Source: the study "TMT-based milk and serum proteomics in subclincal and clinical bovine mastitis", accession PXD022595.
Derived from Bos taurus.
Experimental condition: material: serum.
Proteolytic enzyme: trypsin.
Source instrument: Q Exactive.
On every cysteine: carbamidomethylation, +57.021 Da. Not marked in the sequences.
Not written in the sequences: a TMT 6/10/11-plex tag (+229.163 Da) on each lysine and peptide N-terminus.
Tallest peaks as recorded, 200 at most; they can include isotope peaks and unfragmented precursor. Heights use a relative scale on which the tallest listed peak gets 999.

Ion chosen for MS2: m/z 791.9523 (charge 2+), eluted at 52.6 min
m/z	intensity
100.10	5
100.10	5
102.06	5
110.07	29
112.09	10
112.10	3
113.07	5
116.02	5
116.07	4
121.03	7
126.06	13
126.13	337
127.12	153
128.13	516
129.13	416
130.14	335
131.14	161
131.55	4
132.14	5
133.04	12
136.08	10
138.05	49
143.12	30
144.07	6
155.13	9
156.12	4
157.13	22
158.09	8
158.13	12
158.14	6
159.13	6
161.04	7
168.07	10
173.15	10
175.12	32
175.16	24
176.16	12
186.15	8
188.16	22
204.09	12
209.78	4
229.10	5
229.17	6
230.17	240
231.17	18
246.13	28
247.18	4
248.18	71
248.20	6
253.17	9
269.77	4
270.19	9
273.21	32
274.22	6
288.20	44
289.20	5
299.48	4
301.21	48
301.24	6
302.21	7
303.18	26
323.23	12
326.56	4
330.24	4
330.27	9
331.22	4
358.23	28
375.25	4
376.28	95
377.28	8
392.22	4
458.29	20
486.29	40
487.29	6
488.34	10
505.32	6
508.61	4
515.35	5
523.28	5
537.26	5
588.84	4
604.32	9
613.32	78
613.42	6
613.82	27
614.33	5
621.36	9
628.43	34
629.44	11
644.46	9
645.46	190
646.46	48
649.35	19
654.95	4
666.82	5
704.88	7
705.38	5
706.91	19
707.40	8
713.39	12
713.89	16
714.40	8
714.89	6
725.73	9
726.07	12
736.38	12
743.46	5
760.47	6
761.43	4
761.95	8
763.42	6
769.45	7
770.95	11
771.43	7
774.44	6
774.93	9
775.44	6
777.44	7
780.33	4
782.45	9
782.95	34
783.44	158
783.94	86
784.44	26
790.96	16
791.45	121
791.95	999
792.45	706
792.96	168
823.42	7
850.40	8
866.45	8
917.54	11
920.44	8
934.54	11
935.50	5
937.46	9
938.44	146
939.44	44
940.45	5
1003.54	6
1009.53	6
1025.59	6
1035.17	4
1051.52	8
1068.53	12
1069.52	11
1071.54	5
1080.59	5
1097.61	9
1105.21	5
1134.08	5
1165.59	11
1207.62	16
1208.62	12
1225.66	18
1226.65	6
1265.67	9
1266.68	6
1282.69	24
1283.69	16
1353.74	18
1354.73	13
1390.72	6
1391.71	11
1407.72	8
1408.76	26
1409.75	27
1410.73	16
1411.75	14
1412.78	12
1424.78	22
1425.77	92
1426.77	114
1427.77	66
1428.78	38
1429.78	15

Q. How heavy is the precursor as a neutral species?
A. 1581.890 Da, which is the difference m/z − 1.00728 multiplied by 2.

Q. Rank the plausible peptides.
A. AGQYSSDLRK
Est. probability: 0.99

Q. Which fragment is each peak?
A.
376.28,y1
645.46,y3
760.47,y4
934.54,y6
1097.61,y7
1225.66,y8
1282.69,y9
301.21,b1
358.23,b2
486.29,b3
649.35,b4
736.38,b5
823.42,b6
938.44,b7
1051.52,b8
1207.62,b9
604.32,b9++
515.35,y2-NH3
628.43,y3-NH3
743.46,y4-NH3
917.54,y6-NH3
1080.59,y7-NH3
1265.67,y9-NH3
920.44,b7-H2O
273.21,a1
330.24,a2
458.29,a3
621.36,a4
782.95,parent-H2O++
783.44,parent-NH3++
791.95,parent++
270.19,internal LR
112.09,imm R-NH3
136.08,imm Y
230.17,whole tag
126.13,reporter ion
127.12,reporter ion
128.13,reporter ion
129.13,reporter ion
130.14,reporter ion
131.14,reporter ion
132.14,reporter ion iso1
231.17,whole tag iso1
274.22,a1 iso1
302.21,b1 iso1
377.28,y1 iso1
487.29,b3 iso1
629.44,y3-NH3 iso1
646.46,y3 iso1
783.94,parent-NH3++ iso1
784.44,parent-NH3++ iso2
792.45,parent++ iso1
792.96,parent++ iso2
939.44,b7 iso1
940.45,b7 iso2
1208.62,b9 iso1
1226.65,y8 iso1
1266.68,y9-NH3 iso1
1283.69,y9 iso1